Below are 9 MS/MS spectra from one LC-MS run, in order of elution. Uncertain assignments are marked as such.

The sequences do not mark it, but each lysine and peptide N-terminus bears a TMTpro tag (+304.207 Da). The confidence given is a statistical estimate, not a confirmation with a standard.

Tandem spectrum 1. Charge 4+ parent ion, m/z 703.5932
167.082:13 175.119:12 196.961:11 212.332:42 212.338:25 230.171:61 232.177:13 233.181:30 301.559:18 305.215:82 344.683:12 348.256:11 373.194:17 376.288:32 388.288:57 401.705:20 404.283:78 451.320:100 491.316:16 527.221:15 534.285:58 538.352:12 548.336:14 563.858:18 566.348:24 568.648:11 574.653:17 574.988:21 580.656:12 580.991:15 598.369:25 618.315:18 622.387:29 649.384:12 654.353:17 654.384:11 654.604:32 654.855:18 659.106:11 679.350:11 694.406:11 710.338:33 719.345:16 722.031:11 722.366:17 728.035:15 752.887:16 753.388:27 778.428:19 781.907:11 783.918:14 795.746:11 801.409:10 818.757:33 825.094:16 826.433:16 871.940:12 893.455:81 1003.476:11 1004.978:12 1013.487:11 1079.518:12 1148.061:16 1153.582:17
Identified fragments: cleaved tag at 305.215, a(1) at 376.288, b(1) at 404.283, y(1) at 451.320, b(2) at 491.316, b(3) at 548.336, y(4)(2+) at 563.858, y(2) at 566.348, y(5)-H3PO4(2+) at 598.369, b(9)(2+) at 618.315, b(4) at 649.384, y(3) at 694.406, b(11)-H3PO4(2+) at 710.338, b(5) at 778.428, b(6) at 893.455, b(8) at 1079.518
Candidates: {"VSGTEDGERS(ph)DS(ph)KQDK with an M+1 precursor": "confident, 99%"}
Neutral mass: 2810.344 Da (M+1 peak)

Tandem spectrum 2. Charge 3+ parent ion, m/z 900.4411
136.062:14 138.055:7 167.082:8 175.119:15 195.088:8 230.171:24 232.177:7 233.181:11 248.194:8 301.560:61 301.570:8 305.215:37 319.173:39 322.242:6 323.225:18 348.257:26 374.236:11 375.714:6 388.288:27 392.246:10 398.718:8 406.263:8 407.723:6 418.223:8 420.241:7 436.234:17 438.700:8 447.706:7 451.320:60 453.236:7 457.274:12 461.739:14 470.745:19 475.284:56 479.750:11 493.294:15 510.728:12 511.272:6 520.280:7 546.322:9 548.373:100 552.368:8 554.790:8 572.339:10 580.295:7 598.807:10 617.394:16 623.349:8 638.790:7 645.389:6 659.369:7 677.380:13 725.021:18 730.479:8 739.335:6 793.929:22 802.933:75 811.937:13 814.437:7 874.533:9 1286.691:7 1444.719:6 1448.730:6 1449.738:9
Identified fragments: cleaved tag at 305.215, b(1) at 392.246, b(5)-H2O(2+) at 398.718, b(5)(2+) at 407.723, b(6)(2+) at 436.234, y(1) at 451.320, b(7)-H3PO4(2+) at 470.745, b(2)-H2O at 475.284, b(2) at 493.294, b(7)-H2O(2+) at 510.728, b(8)-H3PO4(2+) at 520.280, y(2) at 548.373, b(3)-H2O at 572.339, y(3)-H3PO4 at 617.394, b(4)-H2O at 659.369, b(4) at 677.380, y(4)-H3PO4 at 730.479, b(5) at 814.437, y(6)-H3PO4 at 874.533
Candidates: {"STPSHGS(ph)VSSLNSTGSLS(ph)PK with an M+1 precursor": "likely, 75%", "STPSHGSVSSLNST(ph)GSLS(ph)PK with an M+1 precursor": "unlikely, 5%", "STPSHGSVSSLNS(ph)TGSLS(ph)PK with an M+1 precursor": "unlikely, 5%"}
Same sequence; the site is what is uncertain.
Neutral mass: 2698.301 Da (M+1 peak)

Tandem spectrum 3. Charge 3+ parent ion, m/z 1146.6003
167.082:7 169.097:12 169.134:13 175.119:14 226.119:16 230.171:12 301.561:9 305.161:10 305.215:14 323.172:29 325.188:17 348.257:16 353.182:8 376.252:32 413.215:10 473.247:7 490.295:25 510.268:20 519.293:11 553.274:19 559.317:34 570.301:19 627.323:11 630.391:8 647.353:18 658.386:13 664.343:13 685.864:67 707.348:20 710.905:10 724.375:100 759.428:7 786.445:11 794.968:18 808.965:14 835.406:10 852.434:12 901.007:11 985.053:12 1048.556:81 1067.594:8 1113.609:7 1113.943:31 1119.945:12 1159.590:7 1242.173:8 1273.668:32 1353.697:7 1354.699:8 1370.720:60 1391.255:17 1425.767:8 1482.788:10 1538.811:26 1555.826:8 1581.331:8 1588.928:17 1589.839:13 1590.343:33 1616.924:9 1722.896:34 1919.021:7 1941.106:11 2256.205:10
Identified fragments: int PA at 169.097, y(1) at 175.119, int PQ at 226.119, y(7)-H2O(2+) at 305.161, cleaved tag at 305.215, int PPQ at 323.172, int QPV at 325.188, a(1) at 348.257, int PSPA at 353.182, b(1) at 376.252, y(5) at 473.247, b(2) at 490.295, int PPQPV at 519.293, y(6)-NH3 at 553.274, b(3)-H3PO4 at 559.317, y(6) at 570.301, y(7) at 627.323, int PPQPVQ at 647.353, b(4)-H3PO4 at 658.386, y(14)(2+) at 685.864, y(8)-NH3 at 707.348, b(12)-H3PO4(2+) at 710.905, y(8) at 724.375, b(13)-H3PO4(2+) at 759.428, b(5)-H3PO4 at 786.445, b(14)-H3PO4(2+) at 808.965, y(9)-NH3 at 835.406, y(9) at 852.434, b(16)-H3PO4(2+) at 901.007, b(18)-H3PO4(2+) at 985.053, y(11) at 1048.556, precursor-H3PO4(3+) at 1113.609, precursor-H3PO4(3+) isotope at 1113.943, y(12)-NH3 at 1159.590, y(13) at 1273.668, y(14)-NH3 at 1353.697, y(14)-NH3 isotope at 1354.699, y(14) at 1370.720, b(27)(2+) at 1482.788, y(16) at 1538.811, b(14)-H3PO4 at 1616.924, y(18) at 1722.896, y(20) at 1919.021
Candidates: {"ANS(ph)VQAARPAPAPVPSPAPPQPVQPGPPGGSR with an M+1 precursor": "confident, 99%"}
Neutral mass: 3436.779 Da (M+1 peak)

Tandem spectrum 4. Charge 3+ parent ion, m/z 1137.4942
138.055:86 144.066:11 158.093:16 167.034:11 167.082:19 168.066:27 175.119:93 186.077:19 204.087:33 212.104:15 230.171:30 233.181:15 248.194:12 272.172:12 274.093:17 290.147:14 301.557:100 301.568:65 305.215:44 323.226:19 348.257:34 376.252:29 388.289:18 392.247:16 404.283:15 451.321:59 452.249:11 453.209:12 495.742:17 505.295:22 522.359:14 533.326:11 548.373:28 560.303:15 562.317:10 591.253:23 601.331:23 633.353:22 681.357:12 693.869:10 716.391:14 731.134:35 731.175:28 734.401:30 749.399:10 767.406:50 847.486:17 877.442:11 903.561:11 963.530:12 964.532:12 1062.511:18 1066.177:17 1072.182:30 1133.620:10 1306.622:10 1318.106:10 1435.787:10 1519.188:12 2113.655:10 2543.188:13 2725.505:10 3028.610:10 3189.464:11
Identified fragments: nothing assigned
Candidates: unassigned
Neutral mass: 3409.461 Da

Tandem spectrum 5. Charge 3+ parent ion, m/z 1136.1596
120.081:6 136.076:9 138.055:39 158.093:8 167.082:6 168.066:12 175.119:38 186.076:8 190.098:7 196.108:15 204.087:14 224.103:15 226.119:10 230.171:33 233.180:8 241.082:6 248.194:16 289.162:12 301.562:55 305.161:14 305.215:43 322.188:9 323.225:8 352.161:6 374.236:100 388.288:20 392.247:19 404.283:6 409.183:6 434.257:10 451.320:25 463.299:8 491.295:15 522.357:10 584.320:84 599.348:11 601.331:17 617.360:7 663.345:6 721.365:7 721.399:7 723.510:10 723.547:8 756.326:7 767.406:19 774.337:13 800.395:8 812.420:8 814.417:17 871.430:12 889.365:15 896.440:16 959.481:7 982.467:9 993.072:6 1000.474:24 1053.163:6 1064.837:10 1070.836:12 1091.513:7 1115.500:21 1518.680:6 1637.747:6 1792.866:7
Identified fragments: imm F at 120.081, imm Y at 136.076, y(1)-NH3 at 158.093, y(1) at 175.119, y(2)-NH3 at 305.161, cleaved tag at 305.215, y(2) at 322.188, b(1) at 392.247, y(4) at 584.320, b(3)-H2O at 599.348, b(3) at 617.360, y(6) at 800.395, y(7) at 871.430, y(12)(2+) at 896.440, b(7)-H3PO4 at 959.481, y(8)-H2O at 982.467, y(8) at 1000.474, y(16)(2+) at 1091.513, y(9) at 1115.500
Candidates: {"SPQGS(ph)SES(ph)TSSDKEDDEATDYVFR with an M+1 precursor": "possible, 40%", "SPQGSS(ph)ES(ph)TSSDKEDDEATDYVFR with an M+1 precursor": "unlikely, 25%", "SPQGS(ph)S(ph)ESTSSDKEDDEATDYVFR with an M+1 precursor": "unlikely, 5%"}
Same sequence; the site is what is uncertain.
Neutral mass: 3405.457 Da (M+1 peak)

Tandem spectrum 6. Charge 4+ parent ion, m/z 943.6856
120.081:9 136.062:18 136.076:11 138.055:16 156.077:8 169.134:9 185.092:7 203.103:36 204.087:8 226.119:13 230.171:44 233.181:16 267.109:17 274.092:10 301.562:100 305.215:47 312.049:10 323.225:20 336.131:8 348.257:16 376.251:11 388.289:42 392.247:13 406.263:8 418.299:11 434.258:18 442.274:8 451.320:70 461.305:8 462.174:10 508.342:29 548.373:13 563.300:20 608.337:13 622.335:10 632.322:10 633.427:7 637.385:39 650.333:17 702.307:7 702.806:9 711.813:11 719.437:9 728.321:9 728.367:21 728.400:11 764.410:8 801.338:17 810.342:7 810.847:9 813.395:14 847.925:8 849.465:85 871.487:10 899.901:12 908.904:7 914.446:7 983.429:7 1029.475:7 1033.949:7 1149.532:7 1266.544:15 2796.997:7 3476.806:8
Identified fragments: imm Y at 136.076, cleaved tag at 305.215, a(1) at 406.263, b(1) at 434.258, y(1) at 451.320, y(2) at 508.342, b(2) at 563.300, a(3) at 622.335, b(3)-H2O at 632.322, int SLK at 633.427, y(3) at 637.385, b(3) at 650.333, b(4) at 813.395, y(5) at 849.465, y(10)(2+) at 871.487, b(6) at 1029.475
Candidates: {"EESYESS(ph)GEHES(ph)LTMESLKPDEGK with an M+1 precursor": "unlikely, 35%", "EESYESS(ph)GEHESLT(ph)MESLKPDEGK with an M+1 precursor": "unlikely, 20%", "EESYESSGEHES(ph)LT(ph)MESLKPDEGK with an M+1 precursor": "unlikely, 15%"}
Same sequence; the site is what is uncertain.
Neutral mass: 3770.713 Da (M+1 peak)

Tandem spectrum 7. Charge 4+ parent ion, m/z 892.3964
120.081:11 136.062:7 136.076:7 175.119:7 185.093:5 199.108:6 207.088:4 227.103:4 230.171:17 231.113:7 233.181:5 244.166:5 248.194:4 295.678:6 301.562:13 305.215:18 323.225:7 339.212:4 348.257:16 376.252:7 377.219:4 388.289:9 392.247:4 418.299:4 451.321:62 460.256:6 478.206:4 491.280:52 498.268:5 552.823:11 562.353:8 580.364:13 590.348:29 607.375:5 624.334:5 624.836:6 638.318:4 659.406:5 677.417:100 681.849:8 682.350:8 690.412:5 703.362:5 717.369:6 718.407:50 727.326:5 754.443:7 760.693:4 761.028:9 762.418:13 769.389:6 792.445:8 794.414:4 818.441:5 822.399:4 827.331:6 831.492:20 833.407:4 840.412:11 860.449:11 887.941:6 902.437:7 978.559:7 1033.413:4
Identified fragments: imm F at 120.081, imm Y at 136.076, int PE-CO at 199.108, int PE at 227.103, cleaved tag at 305.215, y(3)(2+) at 339.212, a(1) at 348.257, b(1) at 376.252, y(1) at 451.321, b(2) at 491.280, a(3) at 562.353, y(2) at 580.364, b(3) at 590.348, y(3)-H2O at 659.406, y(3) at 677.417, a(4) at 690.412, b(4) at 718.407, y(4) at 792.445, b(5) at 831.492, b(6) at 978.559
Candidates: {"ADVQLFM(ox)ADDAYSHHS(ph)GVDY(ph)ADPEK with an M+1 precursor": "unlikely, 30%", "ADVQLFM(ox)ADDAYS(ph)HHSGVDY(ph)ADPEK with an M+1 precursor": "unlikely, 25%", "ADVQLFM(ox)ADDAYS(ph)HHS(ph)GVDYADPEK with an M+1 precursor": "unlikely, 15%", "ADVQLFM(ox)ADDAY(ph)SHHS(ph)GVDYADPEK with an M+1 precursor": "unlikely, 10%"}
Same sequence; the site is what is uncertain.
Neutral mass: 3565.556 Da (M+1 peak)

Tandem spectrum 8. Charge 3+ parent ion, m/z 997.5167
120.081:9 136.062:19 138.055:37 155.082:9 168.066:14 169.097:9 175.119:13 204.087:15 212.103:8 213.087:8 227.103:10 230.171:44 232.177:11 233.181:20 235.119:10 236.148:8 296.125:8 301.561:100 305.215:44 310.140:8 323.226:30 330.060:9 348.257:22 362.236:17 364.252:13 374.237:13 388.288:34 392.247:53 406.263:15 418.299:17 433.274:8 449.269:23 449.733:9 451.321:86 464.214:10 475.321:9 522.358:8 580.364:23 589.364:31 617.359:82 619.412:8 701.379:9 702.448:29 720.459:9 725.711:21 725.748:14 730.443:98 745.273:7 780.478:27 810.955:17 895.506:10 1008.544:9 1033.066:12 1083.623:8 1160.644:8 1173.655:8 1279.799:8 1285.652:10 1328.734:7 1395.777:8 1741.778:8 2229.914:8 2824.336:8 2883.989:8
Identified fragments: cleaved tag at 305.215, a(1) at 364.252, b(1) at 392.247, b(2) at 449.269, y(1) at 451.321, y(2) at 580.364, a(4) at 589.364, b(4) at 617.359, a(5) at 702.448, b(5) at 730.443, b(14)-H3PO4(2+) at 810.955, b(12) at 1395.777
Candidates: {"SGPALPPEGTLARS(ph)PSIDS(ph)IQ(deam)K": "possible, 45%", "SGPALPPEGTLARS(ph)PSIDS(ph)IQK with an M+1 precursor": "unlikely, 35%", "SGPALPPEGTLARS(ph)PS(ph)IDSIQK with an M+1 precursor": "unlikely, 5%"}
Neutral mass: 2989.528 Da

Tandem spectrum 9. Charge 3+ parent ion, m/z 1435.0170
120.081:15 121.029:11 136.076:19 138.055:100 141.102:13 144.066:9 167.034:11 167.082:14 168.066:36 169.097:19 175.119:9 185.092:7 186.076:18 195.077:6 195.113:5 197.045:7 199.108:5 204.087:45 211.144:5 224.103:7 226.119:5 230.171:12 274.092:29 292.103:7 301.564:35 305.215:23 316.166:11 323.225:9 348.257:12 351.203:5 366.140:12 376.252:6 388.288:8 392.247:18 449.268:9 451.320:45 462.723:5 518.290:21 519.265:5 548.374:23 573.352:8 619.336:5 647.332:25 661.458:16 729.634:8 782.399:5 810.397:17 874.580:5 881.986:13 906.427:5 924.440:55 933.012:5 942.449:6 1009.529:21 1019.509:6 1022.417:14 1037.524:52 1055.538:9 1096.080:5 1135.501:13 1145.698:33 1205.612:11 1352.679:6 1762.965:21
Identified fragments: imm F at 120.081, imm Y at 136.076, int PA-CO at 141.102, int PS-H2O at 167.082, int PA at 169.097, int PS at 185.092, int PT at 199.108, int LP at 211.144, cleaved tag at 305.215, int PAF at 316.166, b(1) at 392.247, b(2) at 449.268, y(1) at 451.320, b(3)-H3PO4 at 518.290, y(8)(2+) at 573.352, b(4)-H3PO4 at 647.332, y(3) at 661.458, b(5)-H3PO4 at 810.397, y(5) at 874.580, y(15)(2+) at 881.986, b(6)-H3PO4 at 924.440, b(6) at 1022.417, b(7)-H3PO4 at 1037.524, y(19)(2+) at 1096.080, b(7) at 1135.501, y(8) at 1145.698, b(9)-H3PO4 at 1205.612, b(10)-H3PO4 at 1352.679, y(15) at 1762.965
Candidates: {"SGS(ph)EYNLPAFMSLYS(ph)PTETPSGSSTTPSSGRPLK with an M+1 precursor": "possible, 55%", "SGS(ph)EYNLPAFMS(ph)LYSPTETPSGSSTTPSSGRPLK with an M+1 precursor": "unlikely, 15%", "SGS(ph)EYNLPAFMSLY(ph)SPTETPSGSSTTPSSGRPLK with an M+1 precursor": "unlikely, 10%"}
Same sequence; the site is what is uncertain.
Neutral mass: 4302.029 Da (M+1 peak)

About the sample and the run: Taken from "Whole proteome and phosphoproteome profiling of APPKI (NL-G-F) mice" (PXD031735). Sample origin: Mus musculus. The sample: material: brain. Proteolytic enzyme: trypsin. The instrument was Q Exactive HF, and the fragmentation method was HCD.